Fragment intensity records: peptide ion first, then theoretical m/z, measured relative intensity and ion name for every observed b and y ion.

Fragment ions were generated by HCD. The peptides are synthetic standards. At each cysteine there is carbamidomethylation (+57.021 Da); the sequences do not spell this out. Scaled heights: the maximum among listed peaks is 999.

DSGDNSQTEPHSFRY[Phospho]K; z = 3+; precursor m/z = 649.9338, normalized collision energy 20
203.066  290 b2
260.088  10 b3
375.115  100 b4
489.158  70 b5
507.731  200 y7²⁺
572.253  80 y8²⁺
576.190  30 b6
622.777  210 y9²⁺
686.806  130 y10²⁺
704.248  30 b7
730.322  340 y11²⁺
787.343  370 y12²⁺
844.857  190 y13²⁺
873.368  999 y14²⁺
934.338  10 b9

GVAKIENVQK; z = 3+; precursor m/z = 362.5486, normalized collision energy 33
147.113  460 y1
157.097  400 b2
228.134  160 b3
275.171  529 y2
356.229  20 b4
374.240  310 y3
429.756  290 y7²⁺
465.274  150 y8²⁺
469.313  60 b5
488.283  400 y4
598.356  30 b6
617.325  589 y5
712.399  70 b7
730.409  999 y6
858.504  30 y7

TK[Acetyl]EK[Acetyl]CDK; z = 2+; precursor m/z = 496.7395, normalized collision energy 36
147.113  500 y1
272.160  180 b2
422.170  629 y3
592.276  569 y4
721.319  999 y5
891.424  140 y6

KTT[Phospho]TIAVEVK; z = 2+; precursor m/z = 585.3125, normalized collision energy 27
147.113  676 y1
230.150  290 b2
246.181  999 y2
375.224  225 y3
411.164  204 b3
521.265  97 y9²⁺
545.329  419 y5
658.413  183 y6
759.461  655 y7
795.401  236 b7
924.444  870 b8
1023.512  290 b9
1041.523  236 y9

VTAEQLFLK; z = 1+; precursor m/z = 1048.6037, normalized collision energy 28
147.113  100 y1
201.123  40 b2
260.197  120 y2
401.203  170 b4
407.265  759 y3
520.349  659 y4
529.262  539 b5
642.346  999 b6
648.408  440 y5
777.451  210 y6
789.414  919 b7
848.488  360 y7
902.498  420 b8
949.535  150 y8

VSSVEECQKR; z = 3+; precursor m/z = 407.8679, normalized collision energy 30
175.119  370 y1
187.108  460 b2
274.140  30 b3
296.155  20 y4²⁺
303.214  100 y2
360.677  90 y5²⁺
425.198  350 y6²⁺
431.272  90 y3
474.732  440 y7²⁺
518.248  599 y8²⁺
561.764  969 y9²⁺
591.303  340 y4
720.346  529 y5
849.388  999 y6
948.457  120 y7

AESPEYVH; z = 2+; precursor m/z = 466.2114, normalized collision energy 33
156.077  999 y1
201.087  969 b2
255.145  390 y2
288.119  120 b3
322.656  959 y5²⁺
366.172  140 y6²⁺
418.208  310 y3
547.251  300 y4
644.304  500 y5
731.336  390 y6
860.378  20 y7